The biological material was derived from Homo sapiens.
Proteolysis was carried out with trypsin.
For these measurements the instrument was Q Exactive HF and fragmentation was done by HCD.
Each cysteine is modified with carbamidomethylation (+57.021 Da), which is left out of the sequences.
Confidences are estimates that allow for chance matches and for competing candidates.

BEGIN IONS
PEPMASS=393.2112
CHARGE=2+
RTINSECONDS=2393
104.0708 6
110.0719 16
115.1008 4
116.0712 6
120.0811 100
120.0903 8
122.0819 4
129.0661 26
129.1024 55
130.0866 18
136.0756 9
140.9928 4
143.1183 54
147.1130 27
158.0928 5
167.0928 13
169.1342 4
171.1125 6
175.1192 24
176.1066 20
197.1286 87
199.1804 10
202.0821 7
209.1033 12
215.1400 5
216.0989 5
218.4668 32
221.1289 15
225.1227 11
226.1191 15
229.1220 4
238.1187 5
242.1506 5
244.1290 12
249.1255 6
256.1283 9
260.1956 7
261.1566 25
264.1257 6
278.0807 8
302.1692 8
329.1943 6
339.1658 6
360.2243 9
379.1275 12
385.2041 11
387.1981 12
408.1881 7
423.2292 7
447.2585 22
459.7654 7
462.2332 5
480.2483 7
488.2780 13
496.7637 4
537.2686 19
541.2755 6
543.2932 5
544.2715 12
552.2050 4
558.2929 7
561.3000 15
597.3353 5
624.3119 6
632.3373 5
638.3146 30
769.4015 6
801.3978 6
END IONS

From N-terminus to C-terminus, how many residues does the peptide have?
Residues: 7.

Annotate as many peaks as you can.
| m/z | ion |
|---|---|
| 147.1130 | y1 +K |
| 261.1566 | y2 +N |
| 360.2243 | y3 +V |
| 447.2585 | y4 +S |
| 561.3000 | y5 +N |
| 225.1227 | b2 +[Gln->pyro-Glu]-QI |
| 339.1658 | b3 +N |
| 129.1024 | y1-H2O |
| 130.0866 | y1-NH3 |
| 244.1290 | y2-NH3 |
| 543.2932 | y5-H2O |
| 544.2715 | y5-NH3 |
| 408.1881 | b4-H2O |
| 197.1286 | a2 |

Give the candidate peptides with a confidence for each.
[Gln->pyro-Glu]-QINSVNK (confidence 0.99)

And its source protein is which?
R3H domain-containing protein 1 (R3HDM1, Q15032), residues 1072 to 1078.

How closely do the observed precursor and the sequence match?
Computed m/z 393.2112, giving -0.1 ppm error.